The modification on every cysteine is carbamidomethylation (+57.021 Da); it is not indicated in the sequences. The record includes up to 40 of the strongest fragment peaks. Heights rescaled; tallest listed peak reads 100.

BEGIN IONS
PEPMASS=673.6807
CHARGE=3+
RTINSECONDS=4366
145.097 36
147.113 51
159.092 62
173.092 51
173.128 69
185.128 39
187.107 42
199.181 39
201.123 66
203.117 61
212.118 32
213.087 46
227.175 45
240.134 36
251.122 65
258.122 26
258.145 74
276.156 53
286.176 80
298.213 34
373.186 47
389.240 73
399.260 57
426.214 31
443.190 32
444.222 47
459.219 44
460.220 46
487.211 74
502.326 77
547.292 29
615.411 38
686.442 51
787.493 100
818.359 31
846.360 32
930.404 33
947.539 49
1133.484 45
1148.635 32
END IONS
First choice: FMAHPDFTEGVTALLIEK - 99%
Formula: C93H143N21O27S
Monoisotopic mass: 2018.0183 Da
Precursor error: +1.0 ppm
Share of listed intensity explained: 48%
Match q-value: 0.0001
Observed mass: 2018.020 Da
Peak assignments: y1 147.113; y2 276.156; y3 389.240; y4 502.326; y5 615.411; y6 686.442; y7 787.493; b4 487.211; b7 846.360; b10 1133.484; y2-H2O 258.145; a2 251.122; a4 459.219; TAL internal 286.176; ALL internal 298.213; TALL internal 399.260

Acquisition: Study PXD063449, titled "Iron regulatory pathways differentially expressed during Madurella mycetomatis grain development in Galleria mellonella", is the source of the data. The sample analysed here came from Madurella mycetomatis. Sample conditions: strain: MM55; material: mycelia; treatment: iron limitation; time: 7 days; medium: iron-deplete yeast nitrogen base with glucose and glutamine, pH 6.5; extract: SDS lysate, FASP tryptic digest. Digestion protease: trypsin. Instrument: Q Exactive (fragmentation by HCD).